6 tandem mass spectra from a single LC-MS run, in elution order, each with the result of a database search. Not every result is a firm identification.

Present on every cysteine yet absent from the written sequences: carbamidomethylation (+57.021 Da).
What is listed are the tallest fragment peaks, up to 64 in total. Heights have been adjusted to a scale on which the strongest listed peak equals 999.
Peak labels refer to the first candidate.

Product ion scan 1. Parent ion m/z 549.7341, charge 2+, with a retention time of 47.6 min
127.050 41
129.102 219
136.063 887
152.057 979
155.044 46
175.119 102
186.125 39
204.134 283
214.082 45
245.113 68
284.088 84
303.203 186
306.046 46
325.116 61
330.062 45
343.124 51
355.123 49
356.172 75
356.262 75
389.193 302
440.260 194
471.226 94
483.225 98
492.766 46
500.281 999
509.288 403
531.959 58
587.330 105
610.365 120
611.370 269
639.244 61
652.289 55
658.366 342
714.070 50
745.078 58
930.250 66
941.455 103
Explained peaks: y6 (658.366) | y2 (204.134) | y1-H2O (129.102) | y4 (440.260) | y3 (303.203) | y5 (587.330) | b4-H3PO4 (343.124) | b3-H3PO4 (214.082) | y2-H2O (186.125)
Best candidate: S[Phospho]SGEAFHVGK
Confidence: possible, 60%
Alternatives: SS[Phospho]GEAFHVGK (unlikely, 35%)
Localization is not certain.
Precursor neutral mass: 1097.454 Da

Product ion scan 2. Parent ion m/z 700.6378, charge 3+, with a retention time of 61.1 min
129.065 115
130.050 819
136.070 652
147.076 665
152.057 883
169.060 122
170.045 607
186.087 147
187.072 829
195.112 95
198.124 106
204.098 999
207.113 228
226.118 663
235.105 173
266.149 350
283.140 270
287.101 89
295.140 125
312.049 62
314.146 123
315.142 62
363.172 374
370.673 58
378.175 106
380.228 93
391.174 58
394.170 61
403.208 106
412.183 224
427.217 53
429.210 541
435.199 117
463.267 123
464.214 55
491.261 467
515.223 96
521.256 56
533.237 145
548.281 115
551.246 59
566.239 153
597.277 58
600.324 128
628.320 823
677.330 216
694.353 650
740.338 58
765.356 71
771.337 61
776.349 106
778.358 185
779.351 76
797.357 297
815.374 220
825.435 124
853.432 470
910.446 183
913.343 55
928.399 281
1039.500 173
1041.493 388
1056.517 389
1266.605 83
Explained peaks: y2 (204.098) | y2-NH3 (187.072) | int PQHPPA (628.320) | y1-NH3 (130.050) | y1 (147.076) | int PQ (226.118) | y7 (694.353) | y4 (429.210) | int PPAPQ (491.261) | y10 (1056.517) | int PPA (266.149) | int PQG (283.140) | a2 (207.113) | y4-NH3 (412.183) | b8-H3PO4 (815.374) | y7-NH3 (677.330) | b2 (235.105) | y10-NH3 (1039.500) | y2-H2O (186.087) | b5-H3PO4 (533.237) | y3-H2O (314.146) | y1-H2O (129.065) | int PPAPQG (548.281) | int HPPA (403.208) | int PQ-CO (198.124) | int PP (195.112) | b4 (464.214) | b8 (913.343)
Best candidate: YAQTS[Phospho]PQGMPQHPPAPQGQ
Confidence: confident, 98%
Alternatives: none in contention
Bonds covered: 8 of 18; Precursor neutral mass: 2098.892 Da; Peptide ends: one end was not made by the enzyme; Order not shown by the fragments: Y1-A2, Q3-T4, S5-G8, P10-H12, P13-A15, P16-Q17

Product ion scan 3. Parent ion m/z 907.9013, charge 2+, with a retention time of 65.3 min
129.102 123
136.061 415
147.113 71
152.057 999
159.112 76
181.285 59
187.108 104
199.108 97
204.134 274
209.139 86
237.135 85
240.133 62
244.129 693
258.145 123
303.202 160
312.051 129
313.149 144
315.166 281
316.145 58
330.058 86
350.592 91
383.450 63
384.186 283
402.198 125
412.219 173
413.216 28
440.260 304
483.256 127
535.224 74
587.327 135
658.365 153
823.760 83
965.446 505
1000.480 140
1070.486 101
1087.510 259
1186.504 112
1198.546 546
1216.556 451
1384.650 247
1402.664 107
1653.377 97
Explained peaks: b3 (244.129) | y12-H3PO4 (1216.556) | y4 (440.260) | b5-H2O (384.186) | b4 (315.166) | y2 (204.134) | y11-H3PO4 (1087.510) | y3 (303.202) | y6 (658.365) | y10-H3PO4 (1000.480) | y5 (587.327) | b6-H2O (483.256) | b5 (402.198) | y1-H2O (129.102) | int VAS (258.145) | y14-H3PO4 (1402.664) | y2-NH3 (187.108) | int HV-CO (209.139) | int HV (237.135) | y1 (147.113) | int VAS-H2O (240.133)
Best candidate: SGVASVESSS[Phospho]GEAFHVGK
Confidence: possible, 55%
Alternatives: SGVASVESS[Phospho]SGEAFHVGK (unlikely, 35%); SGVASVES[Phospho]SSGEAFHVGK (unlikely, 10%)
Localization is not certain.
Precursor neutral mass: 1813.788 Da

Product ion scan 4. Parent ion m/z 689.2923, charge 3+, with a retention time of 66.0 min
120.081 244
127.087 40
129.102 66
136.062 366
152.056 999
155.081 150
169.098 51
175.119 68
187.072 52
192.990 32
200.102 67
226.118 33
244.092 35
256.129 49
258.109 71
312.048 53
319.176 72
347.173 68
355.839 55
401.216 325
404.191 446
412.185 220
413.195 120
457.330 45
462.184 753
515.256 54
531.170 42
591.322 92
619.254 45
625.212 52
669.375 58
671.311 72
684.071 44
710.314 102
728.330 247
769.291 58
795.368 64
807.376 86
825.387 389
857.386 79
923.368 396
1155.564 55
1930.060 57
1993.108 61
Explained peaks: y9^2 (462.184) | y9 (923.368) | y9-H3PO4 (825.387) | y3 (401.216) | y8-H3PO4 (728.330) | Imm-F (120.081) | int PAAGD (412.185) | int PG (155.081) | y9-H3PO4^2 (413.195) | y7-H3PO4 (671.311) | a4 (319.176) | int AGE (258.109) | y1 (175.119) | b4 (347.173) | b3 (200.102) | y7 (769.291) | b6 (515.256) | int DA (187.072) | int PA (169.098) | y13^2 (619.254) | int PG-CO (127.087) | int AGD (244.092) | int GAP (226.118)
Best candidate: AGAFPAAGDAGEGAPGGGSS[Phospho]PER
Confidence: likely, 70%
Alternatives: AGAFPAAGDAGEGAPGGGS[Phospho]SPER (unlikely, 20%)
Localization is not certain.
Precursor neutral mass: 2064.855 Da

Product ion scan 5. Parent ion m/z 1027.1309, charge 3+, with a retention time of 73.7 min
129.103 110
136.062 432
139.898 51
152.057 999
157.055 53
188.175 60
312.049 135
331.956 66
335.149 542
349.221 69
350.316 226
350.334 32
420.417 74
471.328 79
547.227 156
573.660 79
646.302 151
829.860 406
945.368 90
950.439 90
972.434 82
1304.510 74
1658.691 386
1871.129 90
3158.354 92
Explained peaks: y2 (335.149) | y14^2 (829.860) | y14 (1658.691) | y4 (547.227) | y5 (646.302) | y17^2 (972.434) | y11 (1304.510)
Best candidate: LTHS[Phospho]LSTSDITAIPEKENEGNDVPDCR isolated at M+1
Confidence: unlikely, 20%
Alternatives: LTHSLS[Phospho]TSDITAIPEKENEGNDVPDCR isolated at M+1 (unlikely, 15%); LTHSLSTS[Phospho]DITAIPEKENEGNDVPDCR isolated at M+1 (unlikely, 10%); LT[Phospho]HSLSTSDITAIPEKENEGNDVPDCR isolated at M+1 (unlikely, 10%)
Localization is not certain.
Precursor neutral mass: 3078.371 Da (M+1 peak)

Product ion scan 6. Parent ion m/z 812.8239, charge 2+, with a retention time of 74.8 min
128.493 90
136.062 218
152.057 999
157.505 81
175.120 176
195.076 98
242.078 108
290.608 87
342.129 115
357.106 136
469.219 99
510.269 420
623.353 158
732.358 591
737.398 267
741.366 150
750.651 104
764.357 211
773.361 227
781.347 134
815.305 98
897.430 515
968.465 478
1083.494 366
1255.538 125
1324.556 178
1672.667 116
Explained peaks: y7 (897.430) | y8 (968.465) | y4 (510.269) | y9 (1083.494) | y6 (737.398) | y12-H3PO4 (1324.556) | y1 (175.120) | y5 (623.353) | y11 (1255.538)
Best candidate: TTS[Phospho]GDDACNLTSFR
Confidence: likely, 70%
Alternatives: T[Phospho]TSGDDACNLTSFR (unlikely, 10%); TT[Phospho]SGDDACNLTSFR (unlikely, 10%)
Localization is not certain.
Precursor neutral mass: 1623.633 Da

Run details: The sample was obtained from Homo sapiens. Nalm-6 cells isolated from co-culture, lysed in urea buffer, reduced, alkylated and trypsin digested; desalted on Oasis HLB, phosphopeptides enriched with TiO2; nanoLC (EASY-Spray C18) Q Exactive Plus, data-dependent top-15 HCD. Experimental condition: strain: Nalm-6; material: leukaemia cells isolated from co-culture; health: acute lymphoblastic leukaemia; medium: RPMI 1640 with 10% FBS; extract: phosphopeptides (TiO2 enrichment). For digestion, trypsin was used.